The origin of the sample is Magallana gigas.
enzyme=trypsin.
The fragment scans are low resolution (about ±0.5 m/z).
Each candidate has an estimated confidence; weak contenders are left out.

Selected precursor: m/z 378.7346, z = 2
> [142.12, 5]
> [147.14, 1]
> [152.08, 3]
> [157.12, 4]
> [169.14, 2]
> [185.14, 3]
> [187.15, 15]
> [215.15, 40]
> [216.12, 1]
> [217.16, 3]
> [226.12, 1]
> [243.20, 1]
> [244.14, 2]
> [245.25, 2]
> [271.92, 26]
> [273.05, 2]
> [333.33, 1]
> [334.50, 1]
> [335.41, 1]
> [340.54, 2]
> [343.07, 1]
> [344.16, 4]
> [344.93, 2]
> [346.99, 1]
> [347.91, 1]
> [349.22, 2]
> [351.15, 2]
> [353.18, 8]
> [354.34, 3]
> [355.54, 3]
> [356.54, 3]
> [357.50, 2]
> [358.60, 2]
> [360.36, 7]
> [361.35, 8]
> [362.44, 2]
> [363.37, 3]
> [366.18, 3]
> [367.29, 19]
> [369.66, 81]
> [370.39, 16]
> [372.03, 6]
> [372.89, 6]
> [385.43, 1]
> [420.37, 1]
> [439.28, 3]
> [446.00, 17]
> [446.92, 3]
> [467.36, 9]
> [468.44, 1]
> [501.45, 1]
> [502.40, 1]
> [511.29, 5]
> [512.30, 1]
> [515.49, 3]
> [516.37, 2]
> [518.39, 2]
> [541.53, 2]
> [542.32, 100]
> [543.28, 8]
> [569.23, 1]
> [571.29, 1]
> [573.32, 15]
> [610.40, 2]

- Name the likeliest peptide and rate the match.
  LTGLQPK, 90%

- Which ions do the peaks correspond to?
  y3 (372.03) | y5 (542.32) | b2 (215.15) | b4-H2O (367.29) | a2 (187.15) | b3 or y5²⁺ (271.92) | precursor-H2O²⁺ (369.66) | y5+i (543.28)

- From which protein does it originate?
  Putative E3 ubiquitin-protein ligase HECTD3 (CGI_10028530, K1QI50), residues 73 to 79.